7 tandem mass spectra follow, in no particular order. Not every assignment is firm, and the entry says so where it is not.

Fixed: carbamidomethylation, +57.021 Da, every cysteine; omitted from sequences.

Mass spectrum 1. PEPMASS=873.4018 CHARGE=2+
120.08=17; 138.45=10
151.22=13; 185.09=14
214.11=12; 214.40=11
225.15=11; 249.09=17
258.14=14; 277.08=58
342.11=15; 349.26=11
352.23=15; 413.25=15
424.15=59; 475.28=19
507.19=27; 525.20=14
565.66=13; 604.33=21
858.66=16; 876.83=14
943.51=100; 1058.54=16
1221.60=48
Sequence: M(+15.99)EFTYDPLEETVQK
Probability: 0.99
PTMs: oxidation on M1 | Elemental formula: C77H116N16O28S | Matched intensity: 71% | Cleavages seen: 7 of 13 | Taxon: Nitrososphaera viennensis
Identified fragments: 475.28 = y4; 604.33 = y5; 943.51 = y8; 1058.54 = y9; 1221.60 = y10; 277.08 = b2; 424.15 = b3; 525.20 = b4; 258.14 = y2-NH3; 507.19 = b4-H2O; 249.09 = a2; 120.08 = immonium F

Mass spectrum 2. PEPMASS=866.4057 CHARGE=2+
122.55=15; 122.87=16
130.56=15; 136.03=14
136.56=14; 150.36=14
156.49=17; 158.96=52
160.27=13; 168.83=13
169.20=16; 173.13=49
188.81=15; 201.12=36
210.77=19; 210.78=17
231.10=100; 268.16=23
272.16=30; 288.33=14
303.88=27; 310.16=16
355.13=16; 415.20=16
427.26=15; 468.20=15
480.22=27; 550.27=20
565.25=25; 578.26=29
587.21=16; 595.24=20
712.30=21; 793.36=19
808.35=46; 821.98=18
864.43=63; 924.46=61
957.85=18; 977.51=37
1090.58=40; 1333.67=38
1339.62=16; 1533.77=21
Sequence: HDNIMTVIPIGM(+15.99)YPD
Probability: 0.90
PTMs: oxidation on M12 | Elemental formula: C76H118N18O24S2 | Matched intensity: 30% | Cleavages seen: 4 of 14 | Taxon: Nitrososphaera viennensis
Identified fragments: 231.10 = y2; 808.35 = y7; 480.22 = b4; 712.30 = b6; 924.46 = b8; 793.36 = b7-H2O; 268.16 = int PIG; 415.20 = int PIGM(+15.99); 578.26 = int PIGM(+15.99)Y

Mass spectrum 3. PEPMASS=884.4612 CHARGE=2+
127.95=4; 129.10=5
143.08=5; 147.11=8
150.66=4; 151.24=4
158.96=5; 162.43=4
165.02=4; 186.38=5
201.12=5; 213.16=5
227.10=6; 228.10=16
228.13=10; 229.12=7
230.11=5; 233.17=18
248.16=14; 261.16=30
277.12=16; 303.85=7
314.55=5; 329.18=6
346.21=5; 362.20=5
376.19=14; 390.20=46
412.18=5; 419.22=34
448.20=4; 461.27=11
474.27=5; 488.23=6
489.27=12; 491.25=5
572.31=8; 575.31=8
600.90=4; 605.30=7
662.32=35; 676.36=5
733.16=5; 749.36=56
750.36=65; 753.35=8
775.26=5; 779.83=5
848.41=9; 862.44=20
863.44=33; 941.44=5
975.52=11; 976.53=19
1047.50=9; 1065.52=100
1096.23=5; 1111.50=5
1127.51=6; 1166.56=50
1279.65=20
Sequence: IFEVLTPEYTTQQAK
Probability: 0.99
PTMs: none | Elemental formula: C81H126N18O26 | Matched intensity: 43% | Cleavages seen: 10 of 14 | Taxon: Nitrososphaera viennensis
Identified fragments: 147.11 = y1; 346.21 = y3; 474.27 = y4; 575.31 = y5; 676.36 = y6; 1065.52 = y9; 1166.56 = y10; 1279.65 = y11; 261.16 = b2; 390.20 = b3; 489.27 = b4; 129.10 = y1-H2O; 201.12 = y2-NH3; 329.18 = y3-NH3; 1047.50 = y9-H2O; 233.17 = a2; 362.20 = a3; 461.27 = a4; 376.19 = int FEV

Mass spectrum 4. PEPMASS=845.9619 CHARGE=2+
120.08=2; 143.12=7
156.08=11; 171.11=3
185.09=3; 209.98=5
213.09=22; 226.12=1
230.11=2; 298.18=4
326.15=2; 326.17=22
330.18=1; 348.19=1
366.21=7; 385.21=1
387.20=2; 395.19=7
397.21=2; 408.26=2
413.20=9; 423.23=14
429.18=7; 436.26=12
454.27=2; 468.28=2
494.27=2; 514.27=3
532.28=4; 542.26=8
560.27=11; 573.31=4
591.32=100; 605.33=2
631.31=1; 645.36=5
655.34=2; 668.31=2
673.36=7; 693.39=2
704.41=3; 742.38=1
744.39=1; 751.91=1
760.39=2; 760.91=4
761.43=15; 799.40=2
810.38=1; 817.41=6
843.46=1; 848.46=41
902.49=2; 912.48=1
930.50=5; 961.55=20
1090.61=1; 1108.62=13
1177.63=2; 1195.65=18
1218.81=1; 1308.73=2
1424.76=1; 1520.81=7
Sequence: AVPDLSFISGIPAGPLH
Probability: 0.99
PTMs: none | Elemental formula: C79H123N19O22 | Matched intensity: 81% | Cleavages seen: 13 of 16 | Taxon: Nitrososphaera viennensis
Identified fragments: 156.08 = y1; 366.21 = y3; 423.23 = y4; 494.27 = y5; 591.32 = y6; 704.41 = y7; 761.43 = y8; 848.46 = y9; 961.55 = y10; 1108.62 = y11; 1195.65 = y12; 1308.73 = y13; 1520.81 = y15; 760.91 = y15++; 171.11 = b2; 843.46 = b8; 930.50 = b9; 1090.61 = y11-H2O; 1177.63 = y12-H2O; 751.91 = y15-H2O++; 912.48 = b9-H2O; 143.12 = a2; 902.49 = a9; 185.09 = int PD-CO; 213.09 = int PD; 226.12 = int PAG; 326.17 = int PDL; 330.18 = int LSF-H2O; 348.19 = int LSF; 413.20 = int PDLS; 436.26 = int PAGPL; 560.27 = int PDLSF; 673.36 = int PDLSFI; 120.08 = immonium F

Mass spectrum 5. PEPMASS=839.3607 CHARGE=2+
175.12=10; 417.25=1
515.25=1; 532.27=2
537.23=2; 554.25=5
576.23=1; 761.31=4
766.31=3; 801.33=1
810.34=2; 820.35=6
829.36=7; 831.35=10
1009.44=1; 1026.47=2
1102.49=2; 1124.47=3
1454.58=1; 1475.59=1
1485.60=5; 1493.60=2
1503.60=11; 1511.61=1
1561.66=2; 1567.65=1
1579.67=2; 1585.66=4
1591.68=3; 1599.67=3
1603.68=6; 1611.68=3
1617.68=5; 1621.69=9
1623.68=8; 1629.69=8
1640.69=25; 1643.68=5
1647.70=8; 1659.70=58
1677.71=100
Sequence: unidentified

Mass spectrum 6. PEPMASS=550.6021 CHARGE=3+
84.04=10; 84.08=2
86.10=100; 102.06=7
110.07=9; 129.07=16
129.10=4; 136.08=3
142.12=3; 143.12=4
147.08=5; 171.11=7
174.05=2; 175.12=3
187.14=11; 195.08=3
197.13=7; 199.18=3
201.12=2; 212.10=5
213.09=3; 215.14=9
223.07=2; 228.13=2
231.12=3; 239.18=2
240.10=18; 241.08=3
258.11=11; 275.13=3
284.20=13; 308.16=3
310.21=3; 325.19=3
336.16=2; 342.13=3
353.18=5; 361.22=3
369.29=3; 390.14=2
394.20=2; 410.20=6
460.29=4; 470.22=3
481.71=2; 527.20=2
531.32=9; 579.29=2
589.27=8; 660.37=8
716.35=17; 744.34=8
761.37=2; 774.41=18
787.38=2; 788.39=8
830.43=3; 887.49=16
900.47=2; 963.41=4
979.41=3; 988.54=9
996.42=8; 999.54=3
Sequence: unassigned

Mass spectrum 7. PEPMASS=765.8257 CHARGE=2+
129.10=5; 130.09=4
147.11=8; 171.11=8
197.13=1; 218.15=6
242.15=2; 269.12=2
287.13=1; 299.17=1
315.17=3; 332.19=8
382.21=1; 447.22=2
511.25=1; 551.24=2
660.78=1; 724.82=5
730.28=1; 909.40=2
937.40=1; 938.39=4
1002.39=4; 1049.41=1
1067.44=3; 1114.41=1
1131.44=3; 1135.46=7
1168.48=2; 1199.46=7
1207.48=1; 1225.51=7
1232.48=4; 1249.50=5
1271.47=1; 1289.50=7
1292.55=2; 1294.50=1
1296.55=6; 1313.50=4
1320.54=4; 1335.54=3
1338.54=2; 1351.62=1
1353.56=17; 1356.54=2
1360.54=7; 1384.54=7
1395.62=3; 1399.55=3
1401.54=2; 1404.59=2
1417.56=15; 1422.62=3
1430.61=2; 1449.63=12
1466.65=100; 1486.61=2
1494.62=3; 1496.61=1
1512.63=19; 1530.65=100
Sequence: no peptide assigned

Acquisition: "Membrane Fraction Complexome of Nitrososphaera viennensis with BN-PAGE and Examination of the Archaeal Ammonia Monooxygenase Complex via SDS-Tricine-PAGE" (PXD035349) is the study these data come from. Sample source (organism): Nitrososphaera viennensis EN76. The peptides come from proteins digested with trypsin. Instrument for these spectra: Q Exactive HF. Fragment peaks have been charge-reduced to 1+ wherever their charge could be determined.